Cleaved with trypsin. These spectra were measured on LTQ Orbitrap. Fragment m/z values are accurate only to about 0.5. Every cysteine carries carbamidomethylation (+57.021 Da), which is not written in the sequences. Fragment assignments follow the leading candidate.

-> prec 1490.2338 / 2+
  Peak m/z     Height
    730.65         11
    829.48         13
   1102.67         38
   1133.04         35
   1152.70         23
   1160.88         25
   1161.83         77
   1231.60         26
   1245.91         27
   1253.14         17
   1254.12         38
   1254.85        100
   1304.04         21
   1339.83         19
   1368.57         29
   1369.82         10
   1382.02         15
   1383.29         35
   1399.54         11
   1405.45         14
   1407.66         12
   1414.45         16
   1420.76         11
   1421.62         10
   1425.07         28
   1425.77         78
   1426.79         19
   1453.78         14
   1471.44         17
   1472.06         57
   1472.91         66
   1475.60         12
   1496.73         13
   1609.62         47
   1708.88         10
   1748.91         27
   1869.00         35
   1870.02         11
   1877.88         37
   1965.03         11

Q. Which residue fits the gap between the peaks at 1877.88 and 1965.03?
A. It works out to 87.15, which fits serine (S) (residue mass 87.03).

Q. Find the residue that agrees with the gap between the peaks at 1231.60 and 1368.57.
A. The distance between the peaks is 136.97, which fits the residue mass of histidine (H), 137.06.

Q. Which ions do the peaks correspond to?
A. y7 (829.48) | y10 (1102.67) | y21 2+ (1133.04) | y22-H2O 2+ (1152.70) | y22 2+ (1161.83) | y11 (1231.60) | y23 2+ (1254.85) | y24 2+ (1304.04) | y25 2+ (1339.83) | y12 (1368.57) | y26 2+ (1383.29) | y13-H2O (1407.66) | b27 2+ (1414.45) | y13 (1425.77) | y13 M+1 (1426.79) | y14 (1496.73) | y15 (1609.62) | y16 (1708.88) | b17 (1748.91) | y17 (1869.00) | y17 M+1 (1870.02) | b18 (1877.88) | b19 (1965.03)

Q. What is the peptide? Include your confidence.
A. ITSAVWGPLGECVIAGHESGELNQYSAK(+6.02), very strong, 99%